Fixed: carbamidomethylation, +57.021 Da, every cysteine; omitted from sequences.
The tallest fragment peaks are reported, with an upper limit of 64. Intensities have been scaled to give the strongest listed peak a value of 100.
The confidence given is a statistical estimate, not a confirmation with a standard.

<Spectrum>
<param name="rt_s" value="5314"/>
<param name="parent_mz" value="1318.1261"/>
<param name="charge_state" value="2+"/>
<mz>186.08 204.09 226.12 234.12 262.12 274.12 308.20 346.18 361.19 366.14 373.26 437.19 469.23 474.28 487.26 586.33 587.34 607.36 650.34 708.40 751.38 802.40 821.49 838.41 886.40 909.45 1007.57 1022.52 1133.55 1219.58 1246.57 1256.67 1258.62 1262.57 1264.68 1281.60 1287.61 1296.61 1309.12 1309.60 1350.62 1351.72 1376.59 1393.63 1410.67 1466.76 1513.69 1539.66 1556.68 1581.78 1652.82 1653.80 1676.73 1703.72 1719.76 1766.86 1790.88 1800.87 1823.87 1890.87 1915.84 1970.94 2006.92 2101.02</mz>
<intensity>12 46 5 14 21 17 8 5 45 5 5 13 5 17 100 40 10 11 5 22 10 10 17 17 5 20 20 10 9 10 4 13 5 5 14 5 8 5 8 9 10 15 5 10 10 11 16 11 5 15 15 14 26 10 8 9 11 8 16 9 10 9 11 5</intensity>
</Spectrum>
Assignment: NFVLLDTLYYMECK[Carbamyl]TDVPNTR
Estimated confidence: 75%
Competing matches: other (confidence 25%)
Neutral mass: 2634.238 Da
Peak identities: {"234.12": "a2", "262.12": "b2", "361.19": "b3", "474.28": "b4", "487.26": "y4", "586.33": "y5", "587.34": "b5", "802.40": "y7", "1133.55": "y9", "1262.57": "y10", "1309.12": "p-H2O^2", "1309.60": "p-NH3^2", "1376.59": "y11-NH3", "1393.63": "y11", "1539.66": "y12-NH3", "1556.68": "y12", "1719.76": "y13", "1915.84": "y15-H2O"}

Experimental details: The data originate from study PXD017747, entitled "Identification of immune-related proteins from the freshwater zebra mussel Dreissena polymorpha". The analysed material came from Dreissena polymorpha. Proteins were digested with trypsin. Data were collected on Q Exactive HF.